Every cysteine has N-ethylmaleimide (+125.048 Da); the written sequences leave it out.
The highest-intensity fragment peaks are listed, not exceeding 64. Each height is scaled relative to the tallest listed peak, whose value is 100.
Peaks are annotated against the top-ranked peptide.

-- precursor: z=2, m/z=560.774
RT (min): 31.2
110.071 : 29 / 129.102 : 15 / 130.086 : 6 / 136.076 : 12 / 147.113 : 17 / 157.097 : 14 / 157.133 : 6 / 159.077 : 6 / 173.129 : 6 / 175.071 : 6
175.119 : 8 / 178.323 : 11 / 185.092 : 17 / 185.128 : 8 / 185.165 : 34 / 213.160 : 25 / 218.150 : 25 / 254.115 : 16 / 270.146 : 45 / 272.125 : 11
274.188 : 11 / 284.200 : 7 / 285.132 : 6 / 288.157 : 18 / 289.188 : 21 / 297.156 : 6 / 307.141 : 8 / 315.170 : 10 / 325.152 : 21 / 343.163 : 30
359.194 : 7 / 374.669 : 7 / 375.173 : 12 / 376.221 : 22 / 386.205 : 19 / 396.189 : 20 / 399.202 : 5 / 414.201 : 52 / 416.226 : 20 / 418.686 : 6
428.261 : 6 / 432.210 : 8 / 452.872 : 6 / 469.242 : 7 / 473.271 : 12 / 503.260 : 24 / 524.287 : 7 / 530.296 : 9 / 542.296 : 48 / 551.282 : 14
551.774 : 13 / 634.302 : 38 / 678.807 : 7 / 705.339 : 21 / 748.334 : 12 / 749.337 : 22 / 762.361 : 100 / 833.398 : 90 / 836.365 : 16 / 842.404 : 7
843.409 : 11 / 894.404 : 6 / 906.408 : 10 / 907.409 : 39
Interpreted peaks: [(175.071, "b2"), (175.119, "y1"), (270.146, "b3-H2O"), (288.157, "b3"), (359.194, "b4"), (399.202, "y4-NH3"), (416.226, "y4"), (469.242, "b6-H2O"), (503.260, "y5"), (551.774, "prec-H2O 2+"), (634.302, "y6"), (705.339, "y7"), (762.361, "y8"), (833.398, "y9")]
Peptide candidates:
#1 SSIAGAMSPGSR [0.99]
PTMs: none | Molecular formula: C44H77N15O17S | Explained intensity: 35% | Bonds covered: 8 of 11 | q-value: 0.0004 | Order not fixed by the main ion series: P9-S11

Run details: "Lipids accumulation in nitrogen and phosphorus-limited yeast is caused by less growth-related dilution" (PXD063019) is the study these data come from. Species in the dataset: Yarrowia lipolytica and Rhodotorula toruloides. Experimental condition: strain: IFO0880; material: cells; method: label-free data-dependent acquisition, Orbitrap Fusion Lumos. Digestion of the proteins employed trypsin. Frag. method: HCD.